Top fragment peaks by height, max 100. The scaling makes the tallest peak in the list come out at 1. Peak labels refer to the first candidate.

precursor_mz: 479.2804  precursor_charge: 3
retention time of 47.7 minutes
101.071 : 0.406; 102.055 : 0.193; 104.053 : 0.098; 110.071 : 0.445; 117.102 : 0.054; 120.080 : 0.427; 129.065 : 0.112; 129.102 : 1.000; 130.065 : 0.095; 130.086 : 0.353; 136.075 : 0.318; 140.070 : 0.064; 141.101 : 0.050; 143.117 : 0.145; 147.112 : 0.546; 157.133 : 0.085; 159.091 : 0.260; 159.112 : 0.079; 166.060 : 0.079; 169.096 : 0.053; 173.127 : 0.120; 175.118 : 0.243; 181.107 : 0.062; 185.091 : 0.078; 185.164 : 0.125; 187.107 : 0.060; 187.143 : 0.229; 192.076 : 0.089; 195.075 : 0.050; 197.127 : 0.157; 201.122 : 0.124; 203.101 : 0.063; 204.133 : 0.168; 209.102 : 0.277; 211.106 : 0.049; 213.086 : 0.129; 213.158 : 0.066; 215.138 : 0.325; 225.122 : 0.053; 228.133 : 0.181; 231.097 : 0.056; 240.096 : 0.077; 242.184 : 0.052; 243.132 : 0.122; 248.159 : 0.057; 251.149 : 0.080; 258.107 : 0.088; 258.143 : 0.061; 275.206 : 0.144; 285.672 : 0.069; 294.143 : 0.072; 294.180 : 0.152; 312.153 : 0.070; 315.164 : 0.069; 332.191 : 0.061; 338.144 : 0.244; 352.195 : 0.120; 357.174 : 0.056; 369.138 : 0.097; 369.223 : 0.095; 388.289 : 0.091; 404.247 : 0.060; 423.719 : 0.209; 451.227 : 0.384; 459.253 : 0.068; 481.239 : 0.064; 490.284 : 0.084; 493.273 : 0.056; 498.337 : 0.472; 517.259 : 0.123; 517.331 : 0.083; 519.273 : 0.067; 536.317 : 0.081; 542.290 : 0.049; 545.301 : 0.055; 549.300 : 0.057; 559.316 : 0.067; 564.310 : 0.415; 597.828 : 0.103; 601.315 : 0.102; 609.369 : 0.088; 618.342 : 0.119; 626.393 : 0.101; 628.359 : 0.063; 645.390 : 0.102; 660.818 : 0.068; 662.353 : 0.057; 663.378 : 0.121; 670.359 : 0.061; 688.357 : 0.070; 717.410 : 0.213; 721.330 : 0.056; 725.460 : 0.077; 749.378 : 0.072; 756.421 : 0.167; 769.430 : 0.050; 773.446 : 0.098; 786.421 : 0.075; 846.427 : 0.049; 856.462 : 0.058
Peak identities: 129.102 is y1-H2O, 147.112 is y1, 110.071 is imm H, 564.310 is b5, 101.071 is imm Q, 451.227 is b4, 130.086 is y1-NH3, 209.102 is b2, 338.144 is b3, 102.055 is imm E, 756.421 is y6-NH3, 275.206 is y2, 663.378 is b6, 645.390 is y5, 773.446 is y6, 388.289 is y3, 517.331 is y4, 536.317 is a5, 628.359 is y5-NH3, 181.107 is a2, 332.191 is b6++, 493.273 is int. HELL
Proposed sequence: AHELLVQQEIKK, almost certain
Modifications: none
Elemental formula: C64H110N18O19
Backbone bonds with an ion: 10 of 11
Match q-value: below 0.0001
Protein match: 5'-nucleotidase (NT5C3B, A0A671XPD1)
Position in protein: 113-124
Taxon: Sparus aurata
Precursor neutral mass: 1434.819 Da
Residues the ladder does not order: A1-H2

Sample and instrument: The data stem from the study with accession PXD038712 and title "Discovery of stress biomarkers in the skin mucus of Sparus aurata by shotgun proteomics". Organism of origin: Sparus aurata. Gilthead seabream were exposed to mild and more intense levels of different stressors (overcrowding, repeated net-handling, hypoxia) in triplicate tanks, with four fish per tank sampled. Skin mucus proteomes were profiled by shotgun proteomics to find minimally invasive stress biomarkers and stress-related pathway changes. Recorded for this sample: material: skin mucus; treatment: hypoxia. Proteolytic enzyme: trypsin. Measurements were performed with Q Exactive as the instrument.